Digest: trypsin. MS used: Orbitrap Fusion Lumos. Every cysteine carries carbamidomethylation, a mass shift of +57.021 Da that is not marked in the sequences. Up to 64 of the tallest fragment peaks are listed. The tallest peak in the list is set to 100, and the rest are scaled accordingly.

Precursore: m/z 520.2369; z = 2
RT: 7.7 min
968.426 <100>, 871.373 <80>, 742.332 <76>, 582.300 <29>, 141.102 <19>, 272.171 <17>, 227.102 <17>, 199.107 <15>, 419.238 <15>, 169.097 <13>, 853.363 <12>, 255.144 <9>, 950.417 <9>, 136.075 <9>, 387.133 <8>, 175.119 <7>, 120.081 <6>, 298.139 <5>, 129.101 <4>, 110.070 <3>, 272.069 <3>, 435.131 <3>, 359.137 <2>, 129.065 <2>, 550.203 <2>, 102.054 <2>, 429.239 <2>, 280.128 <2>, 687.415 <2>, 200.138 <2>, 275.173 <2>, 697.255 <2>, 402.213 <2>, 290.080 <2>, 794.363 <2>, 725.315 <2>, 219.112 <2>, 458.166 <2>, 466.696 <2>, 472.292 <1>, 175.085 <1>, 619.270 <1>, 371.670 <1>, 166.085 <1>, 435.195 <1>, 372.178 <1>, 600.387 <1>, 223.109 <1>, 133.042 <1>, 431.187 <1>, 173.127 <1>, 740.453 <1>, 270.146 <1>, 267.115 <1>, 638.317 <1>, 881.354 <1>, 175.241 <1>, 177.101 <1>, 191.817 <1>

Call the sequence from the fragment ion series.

The neutral mass is 1038.459 Da for the 2+ precursor at m/z 520.2369.

y ladder (C-terminus first), start = water + proton (19.018):
y1 175.119: +156.101 = R
y2 272.171: +97.052 = P
y3 419.238: +147.067 = F
y4 582.300: +163.062 = Y
y5 742.332: +160.032 = C(+57.02)
y6 871.373: +129.041 = E
y7 968.426: +97.053 = P
Taking the last y ion from MH+ leaves 71.04 = A

The b series is read from the N-terminus and starts from a proton (1.007):
b2 169.097: +168.090 = a gap that could be A + P
b3 298.139: +129.042 = E
b4 458.166: +160.027 = C(+57.02)

Result: APECYFPR, 1038.459 Da (calculated).

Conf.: 99%
Fragment ions: y1 at 175.12, y2 at 272.17, y3 at 419.24, y4 at 582.30, y5 at 742.33, y5(2+) at 371.67, y6 at 871.37, y7 at 968.43, b2 at 169.10, b3 at 298.14, b4 at 458.17, y2-NH3 at 255.14, y3-NH3 at 402.21, y6-H2O at 853.36, y7-H2O at 950.42, b3-H2O at 280.13, a2 at 141.10, a3 at 270.15, PE-CO internal at 199.11, PE internal at 227.10, EC-H2O internal at 272.07, EC internal at 290.08, PEC internal at 387.13, imm E at 102.05, imm F at 120.08, imm C(cam) at 133.04, imm Y at 136.08